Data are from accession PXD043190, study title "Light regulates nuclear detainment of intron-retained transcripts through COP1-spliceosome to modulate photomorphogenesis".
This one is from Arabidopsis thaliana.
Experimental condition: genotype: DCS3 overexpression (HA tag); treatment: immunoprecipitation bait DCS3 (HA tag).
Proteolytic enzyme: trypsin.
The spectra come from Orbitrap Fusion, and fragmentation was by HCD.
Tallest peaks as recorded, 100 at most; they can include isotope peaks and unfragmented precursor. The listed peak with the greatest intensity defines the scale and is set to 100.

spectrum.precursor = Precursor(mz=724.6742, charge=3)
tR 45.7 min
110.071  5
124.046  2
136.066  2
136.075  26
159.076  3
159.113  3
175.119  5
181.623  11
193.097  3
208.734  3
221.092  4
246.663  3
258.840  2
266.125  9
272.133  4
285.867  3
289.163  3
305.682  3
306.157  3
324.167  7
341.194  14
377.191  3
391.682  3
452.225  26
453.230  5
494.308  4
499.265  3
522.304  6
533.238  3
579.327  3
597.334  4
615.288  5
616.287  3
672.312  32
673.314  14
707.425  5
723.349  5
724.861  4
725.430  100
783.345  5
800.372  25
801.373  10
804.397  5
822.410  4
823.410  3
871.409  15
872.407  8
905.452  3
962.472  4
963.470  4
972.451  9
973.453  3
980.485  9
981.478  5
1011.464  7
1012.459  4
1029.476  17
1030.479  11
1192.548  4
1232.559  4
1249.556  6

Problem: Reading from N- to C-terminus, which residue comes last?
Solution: Arginine [R].

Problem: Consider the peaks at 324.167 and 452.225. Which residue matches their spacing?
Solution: Between the peaks lies a gap of 128.058, matching glutamine (Q), for which the residue mass is 128.059.

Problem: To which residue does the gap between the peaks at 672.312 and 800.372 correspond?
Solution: Observed difference: 128.060. Matching residue: glutamine (Q). Residue mass: 128.059.

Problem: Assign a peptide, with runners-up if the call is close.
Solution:
1. SVHQPSSVTGYGTAQGYYNR 99%

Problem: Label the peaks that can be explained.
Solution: 175.119 = y1 +R; 289.163 = y2 +N; 615.288 = y4 +YY; 672.312 = y5 +G; 800.372 = y6 +Q; 871.409 = y7 +A; 972.451 = y8 +T; 1029.476 = y9 +G; 1192.548 = y10 +Y; 1249.556 = y11 +G; 324.167 = b3 +SVH; 452.225 = b4 +Q; 822.410 = b8; 980.485 = b10 +TG; 272.133 = y2-NH3; 783.345 = y6-NH3; 1011.464 = y9-H2O; 306.157 = b3-H2O; 804.397 = b8-H2O; 905.452 = b9-H2O; 962.472 = b10-H2O; 159.113 = a2; 159.076 = internal TG; 193.097 = internal GY-CO; 221.092 = internal GY; 266.125 = internal HQ; 110.071 = immonium H; 136.075 = immonium Y; 453.230 = b4 iso1; 616.287 = y4 iso1; 673.314 = y5 iso1; 801.373 = y6 iso1; 823.410 = b8 iso1; 872.407 = y7 iso1; 963.470 = b10-H2O iso1; 973.453 = y8 iso1; 1012.459 = y9-H2O iso1; 1030.479 = y9 iso1

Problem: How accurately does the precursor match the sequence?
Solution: theoretical_mz=724.6750; error=-1.1 ppm.

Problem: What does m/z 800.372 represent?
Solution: m/z 800.372 is assigned as y6, that is, the last 6 residues (QGYYNR), charge 1+.

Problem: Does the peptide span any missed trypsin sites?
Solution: No missed sites.